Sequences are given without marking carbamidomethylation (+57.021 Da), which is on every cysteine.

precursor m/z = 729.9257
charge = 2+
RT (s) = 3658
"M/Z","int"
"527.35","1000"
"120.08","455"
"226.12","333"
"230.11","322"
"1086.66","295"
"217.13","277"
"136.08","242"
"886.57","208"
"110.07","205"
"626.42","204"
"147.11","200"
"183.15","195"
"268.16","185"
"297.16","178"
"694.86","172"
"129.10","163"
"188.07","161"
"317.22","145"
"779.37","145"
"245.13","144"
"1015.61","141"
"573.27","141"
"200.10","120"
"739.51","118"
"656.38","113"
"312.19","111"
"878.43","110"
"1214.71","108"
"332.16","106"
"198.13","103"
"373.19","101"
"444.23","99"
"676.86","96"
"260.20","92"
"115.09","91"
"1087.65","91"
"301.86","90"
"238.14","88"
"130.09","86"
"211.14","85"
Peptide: FPQAEFIVPLGLK
Confidence: confident
Theoretical neutral mass: 1457.8282 Da
Precursor mass error: +5.9 ppm
Bonds covered: 11 of 12
Neutral mass: 1457.837 Da
Order taken from the database: P9-L10
Fragment annotation: y5 (527.35); F immonium (120.08); internal-PQ (226.12); y10 (1086.66); a2 (217.13); y8 (886.57); y6 (626.42); y1 (147.11); internal-PL-28 (183.15); internal-PLG (268.16); internal-PQA (297.16); y1-18 (129.10); y3 (317.22); b2 (245.13); y9 (1015.61); b5 (573.27); internal-QA (200.10); y7 (739.51); y12^2 (656.38); y11 (1214.71); internal-PQ-28 (198.13); b3 (373.19); b4 (444.23); y2 (260.20); y1-17 (130.09); internal-PL (211.14)

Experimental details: Digestion was done with trypsin. Spectra were recorded on Q Exactive using HCD fragmentation.